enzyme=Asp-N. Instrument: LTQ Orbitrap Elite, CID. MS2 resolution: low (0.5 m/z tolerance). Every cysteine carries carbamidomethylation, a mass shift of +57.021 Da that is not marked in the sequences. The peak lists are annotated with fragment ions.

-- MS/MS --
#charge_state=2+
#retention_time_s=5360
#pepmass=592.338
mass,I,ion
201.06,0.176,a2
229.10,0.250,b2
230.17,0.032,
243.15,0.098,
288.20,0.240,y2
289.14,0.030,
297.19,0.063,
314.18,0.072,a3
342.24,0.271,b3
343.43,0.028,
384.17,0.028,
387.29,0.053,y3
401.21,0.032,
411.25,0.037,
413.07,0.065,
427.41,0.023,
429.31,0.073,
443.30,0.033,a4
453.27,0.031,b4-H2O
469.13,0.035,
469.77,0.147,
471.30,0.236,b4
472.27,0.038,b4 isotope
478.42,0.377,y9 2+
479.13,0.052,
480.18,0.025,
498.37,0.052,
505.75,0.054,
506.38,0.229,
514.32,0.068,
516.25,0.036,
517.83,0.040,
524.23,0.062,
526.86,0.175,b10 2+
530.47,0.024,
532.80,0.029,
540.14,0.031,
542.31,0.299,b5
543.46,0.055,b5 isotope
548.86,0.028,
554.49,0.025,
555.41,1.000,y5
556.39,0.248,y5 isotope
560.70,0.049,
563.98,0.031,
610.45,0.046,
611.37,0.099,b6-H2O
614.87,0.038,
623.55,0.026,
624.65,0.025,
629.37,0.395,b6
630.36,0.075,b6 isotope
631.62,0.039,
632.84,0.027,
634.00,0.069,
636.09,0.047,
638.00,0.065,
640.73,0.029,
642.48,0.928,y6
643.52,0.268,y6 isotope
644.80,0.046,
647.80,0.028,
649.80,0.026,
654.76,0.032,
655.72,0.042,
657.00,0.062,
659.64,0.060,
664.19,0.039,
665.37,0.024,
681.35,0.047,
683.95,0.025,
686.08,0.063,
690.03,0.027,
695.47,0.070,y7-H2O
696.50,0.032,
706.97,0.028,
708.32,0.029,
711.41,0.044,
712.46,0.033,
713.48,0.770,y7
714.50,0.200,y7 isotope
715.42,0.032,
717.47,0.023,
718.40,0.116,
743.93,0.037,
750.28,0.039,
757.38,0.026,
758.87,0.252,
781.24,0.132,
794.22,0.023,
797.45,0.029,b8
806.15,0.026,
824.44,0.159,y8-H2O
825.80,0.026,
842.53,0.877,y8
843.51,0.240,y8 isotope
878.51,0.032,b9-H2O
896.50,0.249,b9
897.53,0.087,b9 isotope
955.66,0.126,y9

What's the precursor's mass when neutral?
1182.661 Da; that is (m/z − 1.00728) times 2.

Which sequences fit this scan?
DLIEASPAVRL
P(correct): 99%

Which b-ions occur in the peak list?
b2, b3, b4, b5, b6, b8, b9 and b10.

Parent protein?
Phenylalanine--tRNA ligase alpha subunit (frs2, O42870), residues 485 to 495.

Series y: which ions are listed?
y2, y3, y5, y6, y7, y8 and y9.

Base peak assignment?
The signal at m/z 555.41 is annotated y5: the last 5 residues (PAVRL), charge 1+.